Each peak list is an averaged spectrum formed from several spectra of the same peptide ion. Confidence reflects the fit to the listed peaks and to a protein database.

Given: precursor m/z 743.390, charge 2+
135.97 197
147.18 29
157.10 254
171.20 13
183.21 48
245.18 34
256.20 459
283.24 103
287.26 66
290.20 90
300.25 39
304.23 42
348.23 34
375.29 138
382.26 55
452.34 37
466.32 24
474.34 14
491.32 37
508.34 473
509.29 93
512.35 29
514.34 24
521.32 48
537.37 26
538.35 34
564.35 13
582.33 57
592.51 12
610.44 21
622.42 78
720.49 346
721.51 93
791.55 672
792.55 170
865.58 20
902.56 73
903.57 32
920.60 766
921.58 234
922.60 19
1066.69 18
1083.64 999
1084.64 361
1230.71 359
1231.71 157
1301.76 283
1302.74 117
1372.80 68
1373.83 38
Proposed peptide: LAAFYEAVLGFER
Probability correct: 99%
Modifications: none | Theoretical neutral mass: 1484.7664 Da | Explained intensity: 88% | Order taken from the database: G10-F11, E12-R13
Assigned peaks:
ion	m/z
imm. Y	135.97
y(1)-H2O or a(2)	157.10
b(3)	256.20
y(2)-NH3	287.26
y(2)	304.23
a(4)	375.29
y(4)-NH3	491.32
y(4)	508.34
y(4) isotope	509.29
a(5)	538.35
y(6)	720.49
y(6) isotope	721.51
y(7)	791.55
y(7) isotope	792.55
b(8)	865.58
y(8)-H2O	902.56
y(8)	920.60
y(8) isotope	921.58
y(9)-NH3	1066.69
y(9)	1083.64
y(9) isotope	1084.64
y(10)	1230.71
y(10) isotope	1231.71
y(11)	1301.76
y(11) isotope	1302.74
y(12)	1372.80
y(12) isotope	1373.83

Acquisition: Sampled organism(s): Zea mays. Frag. method: HCD. Expect fragment mass errors of up to 0.5 m/z.